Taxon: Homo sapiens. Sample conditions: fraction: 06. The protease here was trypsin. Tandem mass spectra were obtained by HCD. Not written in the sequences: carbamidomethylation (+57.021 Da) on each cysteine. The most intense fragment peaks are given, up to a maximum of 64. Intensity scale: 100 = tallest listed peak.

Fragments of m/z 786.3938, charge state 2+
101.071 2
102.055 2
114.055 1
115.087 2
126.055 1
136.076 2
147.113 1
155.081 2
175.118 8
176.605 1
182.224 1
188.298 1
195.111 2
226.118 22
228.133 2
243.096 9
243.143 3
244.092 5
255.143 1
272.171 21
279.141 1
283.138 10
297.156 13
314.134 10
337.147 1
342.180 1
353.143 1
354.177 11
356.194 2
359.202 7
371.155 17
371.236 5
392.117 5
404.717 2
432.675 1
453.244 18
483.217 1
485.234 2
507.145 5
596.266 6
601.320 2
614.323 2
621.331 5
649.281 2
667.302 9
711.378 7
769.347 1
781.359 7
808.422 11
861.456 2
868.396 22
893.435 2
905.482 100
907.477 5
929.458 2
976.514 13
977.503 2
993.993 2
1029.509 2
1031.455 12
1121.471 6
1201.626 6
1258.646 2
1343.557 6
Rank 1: [+42.0106]-AEAGPQAPPPPGTPSR - 0.98
Formula: C68H106N20O23
Precursor mass error: -0.6 ppm
Species: Homo sapiens
Neutral mass: 1570.773 Da
Order not shown by the fragments: P5-Q6, P11-T13, P14-S15
Assigned peaks: imm Q 101.071; imm E 102.055; b1 114.055; internal-GP 155.081; y1 175.118; internal-PP 195.111; internal-PQ 226.118; b2 243.096; internal-GPQ 283.138; internal-PQA 297.156; b3 314.134; y3-NH3 342.180; b4-H2O 353.143; internal-AGPQ 354.177; y3 359.202; b4 371.155; y8²⁺ 404.717; y9²⁺ 453.244; b6 596.266; y12²⁺ 601.320; y6 614.323; b7 667.302; y7 711.378; y8 808.422; y9 905.482; y10 976.514; y12 1201.626; y13 1258.646